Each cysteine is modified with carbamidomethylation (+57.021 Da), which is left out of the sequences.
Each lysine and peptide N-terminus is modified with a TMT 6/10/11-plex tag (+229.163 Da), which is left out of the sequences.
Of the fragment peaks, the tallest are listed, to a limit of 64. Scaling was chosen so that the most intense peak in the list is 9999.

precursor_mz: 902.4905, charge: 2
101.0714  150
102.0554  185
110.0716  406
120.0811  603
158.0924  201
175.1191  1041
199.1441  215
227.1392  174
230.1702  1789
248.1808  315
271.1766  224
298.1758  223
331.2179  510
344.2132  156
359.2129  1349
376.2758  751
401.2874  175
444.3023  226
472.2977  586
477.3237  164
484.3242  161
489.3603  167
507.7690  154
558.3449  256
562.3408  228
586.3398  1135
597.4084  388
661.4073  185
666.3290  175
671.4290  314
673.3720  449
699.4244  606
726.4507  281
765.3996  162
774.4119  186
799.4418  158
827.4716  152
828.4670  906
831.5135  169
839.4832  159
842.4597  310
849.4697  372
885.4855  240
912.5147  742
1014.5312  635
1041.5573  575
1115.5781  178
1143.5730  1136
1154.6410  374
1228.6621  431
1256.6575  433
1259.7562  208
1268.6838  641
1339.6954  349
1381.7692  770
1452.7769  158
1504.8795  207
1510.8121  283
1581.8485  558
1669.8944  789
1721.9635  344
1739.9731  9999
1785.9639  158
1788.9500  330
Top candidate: ELNIEGEEIM[Oxidation]LLR
Confidence in the match: confident
Molecular formula: C75[13C]4H135N18[15N]O26S; Theoretical neutral mass: 1802.9651 Da; Error: +0.8 ppm; Cleavages seen: 11 of 12; Measured neutral mass: 1802.966 Da
Peak annotations:
y1 175.1191
y3 401.2874
y5 661.4073
b1 359.2129
b2 472.2977
b3 586.3398
b4 699.4244
b5 828.4670
b6 885.4855
b7 1014.5312
b8 1143.5730
b9 1256.6575
y1-NH3 158.0924
y2-NH3 271.1766
y4-CH4SO 484.3242
y5-CH4SO 597.4084
y6-CH4SO 726.4507
y8-CH4SO 912.5147
y9-CH4SO 1041.5573
y10-CH4SO 1154.6410
y11-CH4SO 1268.6838
y12-CH4SO 1381.7692
b10-CH4SO 1339.6954
b11-CH4SO 1452.7769
a1 331.2179
a2 444.3023
a3 558.3449
a4 671.4290
a8 1115.5781
a9 1228.6621
imm. E 102.0554
whole tag 230.1702

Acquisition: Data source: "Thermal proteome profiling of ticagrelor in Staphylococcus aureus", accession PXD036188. Biological source: Staphylococcus aureus. Sample details: tmt mix: ticagrelor doses and temperatures (2D thermal proteome profiling). Protease used: trypsin. Spectra from Q Exactive.